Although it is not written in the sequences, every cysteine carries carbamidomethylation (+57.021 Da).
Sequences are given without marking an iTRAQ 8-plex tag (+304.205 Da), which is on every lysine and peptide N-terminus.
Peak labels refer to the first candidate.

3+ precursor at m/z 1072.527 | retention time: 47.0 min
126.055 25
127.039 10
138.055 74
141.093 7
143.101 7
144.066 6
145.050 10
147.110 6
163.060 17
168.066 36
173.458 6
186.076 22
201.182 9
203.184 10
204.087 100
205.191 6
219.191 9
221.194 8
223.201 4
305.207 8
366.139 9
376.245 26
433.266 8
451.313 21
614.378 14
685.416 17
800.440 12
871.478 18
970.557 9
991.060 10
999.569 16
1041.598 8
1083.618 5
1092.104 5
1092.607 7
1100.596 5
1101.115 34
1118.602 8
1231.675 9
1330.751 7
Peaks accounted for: 451.313 (y1); 614.378 (y2); 685.416 (y3); 800.440 (y4); 871.478 (y5); 970.557 (y6); 1083.618 (y7); 376.245 (b1); 433.266 (b2); 138.055 (ox HexNAc fragment); 144.066 (ox HexNAc fragment); 168.066 (ox HexNAc-2H2O); 186.076 (ox HexNAc-H2O); 204.087 (ox HexNAc); 366.139 (ox HexHexNAc); 999.569 (Y0^2); 1101.115 (Y1^2)
Suggested sequence: AGPN(+1216.42)GTLLVADAYK isolated at M+1 (90%)
Intensity explained: 68% | Measured neutral mass: 3214.559 Da (M+1 peak) | Residues whose order the peaks leave open: P3-L7

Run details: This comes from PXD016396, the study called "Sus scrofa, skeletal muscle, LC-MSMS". The sample originates from Sus scrofa domesticus. Conditions of this sample: run type: fraction series; strain: Duroc x Landrace x Large White crossbred; material: longissimus dorsi skeletal muscle; multiplexed diets: control (1.31% lysine), lysine deficiency (0.83% lysine), lysine rescue, pooled reference; fraction: 14. Peptides were generated by digestion with trypsin. Acquired on Orbitrap Fusion with HCD.